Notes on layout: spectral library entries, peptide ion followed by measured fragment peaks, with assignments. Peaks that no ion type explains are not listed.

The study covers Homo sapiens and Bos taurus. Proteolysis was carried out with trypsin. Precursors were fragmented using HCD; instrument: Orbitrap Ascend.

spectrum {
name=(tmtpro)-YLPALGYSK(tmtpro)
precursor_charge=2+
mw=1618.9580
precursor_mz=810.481
        mass        Abund   assignment
======================================
     305.214          177  cleaved tag
     451.314          568           y1
     468.269          665           b1
     538.349          230           y2
     581.355          870           b2
     758.432          218           y4
     871.526          147           y5
    1039.593          999           y7
    1152.684          171           y8
    1169.646          125           b8
}
ID confidence: high

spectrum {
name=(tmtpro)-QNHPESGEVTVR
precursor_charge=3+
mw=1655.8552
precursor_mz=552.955
        mass        Abund   assignment
======================================
     158.091          140       y1-NH3
     175.117          999           y1
     305.210          198  cleaved tag
     342.688          316       b3(2+)
     433.268          208           b1
     474.297          162           y4
     487.242          618       y9(2+)
     546.950          288 precursor-H2O(3+)
     547.306          819           b2
     592.284          184       b8(2+)
     656.379          199           a3
     660.358          207           y6
     667.345          125       b3-NH3
     741.880          117      b11(2+)
     747.392          646           y7
     876.443          459           y8
     973.487          949           y9
}
ID confidence: high

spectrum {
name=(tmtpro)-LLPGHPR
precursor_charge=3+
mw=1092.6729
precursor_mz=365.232
        mass        Abund   assignment
======================================
     158.091          113       y1-NH3
     175.117          421           y1
     205.118          134       y3(2+)
     255.143          133       y2-NH3
     272.169          351           y2
     282.152          231       y5(2+)
     292.136          119 internal-PGH
     305.211          692  cleaved tag
     390.303          246           a1
     409.231          106           y3
     418.293          999           b1
     466.246          339           y4
     531.379          273           b2
     563.297          667           y5
     685.457           74           b4
}
ID confidence: fairly high

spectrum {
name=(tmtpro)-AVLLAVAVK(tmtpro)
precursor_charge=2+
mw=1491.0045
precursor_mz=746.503
        mass        Abund   assignment
======================================
     376.245          417           b1
     451.316          999           y1
     475.316          493           b2
     550.387          285           y2
     588.397          610           b3
     621.414          544           y3
     720.491          274           y4
     772.508          442           b5
     791.522          426           y5
     871.583          434           b6
     904.606          336           y6
     942.614          341           b7
}
ID confidence: high

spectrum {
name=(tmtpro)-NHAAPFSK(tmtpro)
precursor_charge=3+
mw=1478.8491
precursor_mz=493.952
        mass        Abund   assignment
======================================
     278.658          999       b2(2+)
     314.176          765       b3(2+)
     349.694          422       b4(2+)
     382.731           72   y4-H2O(2+)
     391.733          413       y4(2+)
     419.254          382           b1
     427.250           83       y5(2+)
     451.313          255           y1
     538.346          601           y2
     556.308          170           b2
     627.349          344           b3
     698.377          499           b4
     782.461          667           y4
     853.509          125           y5
}
ID confidence: high